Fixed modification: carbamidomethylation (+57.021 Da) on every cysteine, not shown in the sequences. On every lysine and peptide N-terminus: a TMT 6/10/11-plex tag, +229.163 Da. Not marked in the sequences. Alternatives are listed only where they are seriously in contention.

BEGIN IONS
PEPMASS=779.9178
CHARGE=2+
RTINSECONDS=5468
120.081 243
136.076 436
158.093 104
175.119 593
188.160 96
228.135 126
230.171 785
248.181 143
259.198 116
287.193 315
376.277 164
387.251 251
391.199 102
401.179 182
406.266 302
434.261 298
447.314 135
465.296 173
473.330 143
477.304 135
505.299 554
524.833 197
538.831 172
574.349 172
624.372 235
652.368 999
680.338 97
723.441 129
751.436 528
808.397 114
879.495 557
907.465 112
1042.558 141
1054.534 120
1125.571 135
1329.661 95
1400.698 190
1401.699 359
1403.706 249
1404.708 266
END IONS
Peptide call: GFAFVQYVNER (high)
Modified residues: only the fixed ones; Chemical formula: C70[13C]4H108N17[15N]O19; Calculated monoisotopic mass: 1557.8143 Da; Explained intensity: 73%; Bonds covered: 8 of 10; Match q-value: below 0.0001; Protein match: Heterogeneous nuclear ribonucleoproteins C1/C2 (Hnrnpc, Q9Z204); Protein's organism: Mus musculus; Neutral mass: 1557.821 Da; Residues the ladder does not order: V8-E10
Fragment matches:
  652.368 b4
  230.171 tag ion
  175.119 y1
  879.495 b6
  505.299 b3
  751.436 b5
  136.076 immonium Y
  287.193 b1
  406.266 a2
  434.261 b2
  120.081 immonium F
  624.372 a4
  401.179 y3-NH3
  1042.558 b7
  477.304 a3
  1125.571 y9
  723.441 a5
  228.135 internal-VQ
  1054.534 y8
  259.198 a1
  808.397 y6
  907.465 y7
  158.093 y1-NH3
  391.199 internal-VQY
  680.338 y5

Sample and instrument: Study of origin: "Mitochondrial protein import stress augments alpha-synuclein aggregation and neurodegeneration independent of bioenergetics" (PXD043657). Sample source (organism): Mus musculus. The sample: material: spinal cord, Triton X-100 insoluble fraction; extract: 0.5% Triton X-100 insoluble fraction. Digestion was done with trypsin. Instrument | Orbitrap Fusion Lumos.